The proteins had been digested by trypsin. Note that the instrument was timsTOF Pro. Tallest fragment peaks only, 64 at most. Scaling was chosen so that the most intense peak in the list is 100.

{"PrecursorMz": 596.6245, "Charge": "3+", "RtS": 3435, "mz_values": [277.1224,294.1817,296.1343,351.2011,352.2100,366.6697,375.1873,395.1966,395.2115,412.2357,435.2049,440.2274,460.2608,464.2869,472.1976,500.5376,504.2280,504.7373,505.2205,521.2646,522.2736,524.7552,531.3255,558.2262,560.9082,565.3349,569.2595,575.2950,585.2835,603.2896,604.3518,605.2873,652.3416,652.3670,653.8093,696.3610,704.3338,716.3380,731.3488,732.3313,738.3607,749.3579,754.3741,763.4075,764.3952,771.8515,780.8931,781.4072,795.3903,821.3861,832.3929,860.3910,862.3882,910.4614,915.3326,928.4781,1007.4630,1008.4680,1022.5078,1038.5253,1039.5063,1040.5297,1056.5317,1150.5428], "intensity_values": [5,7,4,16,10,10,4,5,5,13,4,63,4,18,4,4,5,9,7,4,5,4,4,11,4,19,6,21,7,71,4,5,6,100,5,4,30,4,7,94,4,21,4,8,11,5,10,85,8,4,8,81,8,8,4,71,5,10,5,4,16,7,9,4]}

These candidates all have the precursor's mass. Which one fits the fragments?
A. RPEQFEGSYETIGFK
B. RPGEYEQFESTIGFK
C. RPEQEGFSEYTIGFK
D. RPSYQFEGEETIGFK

B, RPGEYEQFESTIGFK. Counting the matched b and y ions gives 5 for A, 16 for B, 5 for C and 5 for D.

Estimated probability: 0.99
Labelled peaks: [(294.18, "y2"), (351.20, "y3"), (464.29, "y4"), (565.33, "y5"), (652.37, "y6"), (781.41, "y7"), (928.48, "y8"), (1056.53, "y9"), (440.23, "b4"), (603.29, "b5"), (732.33, "b6"), (366.67, "b6++"), (860.39, "b7"), (1007.46, "b8"), (504.23, "b8++"), (821.39, "b14++"), (910.46, "y8-H2O"), (1038.53, "y9-H2O"), (1039.51, "y9-NH3"), (585.28, "b5-H2O"), (575.30, "a5"), (704.33, "a6"), (832.39, "a7")]